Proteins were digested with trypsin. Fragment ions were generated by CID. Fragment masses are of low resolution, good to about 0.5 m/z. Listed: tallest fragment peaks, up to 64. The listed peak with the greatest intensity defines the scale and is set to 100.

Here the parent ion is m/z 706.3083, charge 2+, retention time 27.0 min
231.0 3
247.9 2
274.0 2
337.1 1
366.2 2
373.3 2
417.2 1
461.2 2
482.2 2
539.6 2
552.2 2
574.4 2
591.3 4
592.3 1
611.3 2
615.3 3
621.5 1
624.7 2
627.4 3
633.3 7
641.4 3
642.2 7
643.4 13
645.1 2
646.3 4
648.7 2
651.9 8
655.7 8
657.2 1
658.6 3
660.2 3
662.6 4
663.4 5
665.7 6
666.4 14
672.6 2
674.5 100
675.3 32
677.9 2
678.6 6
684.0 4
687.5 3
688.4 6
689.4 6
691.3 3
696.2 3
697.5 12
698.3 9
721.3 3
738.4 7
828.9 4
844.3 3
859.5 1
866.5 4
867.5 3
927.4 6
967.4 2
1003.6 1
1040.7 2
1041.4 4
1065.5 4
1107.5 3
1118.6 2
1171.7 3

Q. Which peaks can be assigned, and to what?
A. b5 = 674.5, prec-H2O++ = 697.5, y6 = 738.4, y5 = 591.3, a5 = 646.3, y7 = 866.5, y6-NH3 = 721.3, y5 isotope = 592.3

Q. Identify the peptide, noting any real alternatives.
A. M[+15.9949]M[+15.9949]NHQFSSLER
How sure: 99%
Not ruled out: none close

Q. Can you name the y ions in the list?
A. y5, y6 and y7.

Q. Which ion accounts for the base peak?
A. m/z 674.5 corresponds to b5, i.e. the first 5 residues (MMNHQ), charge 1+.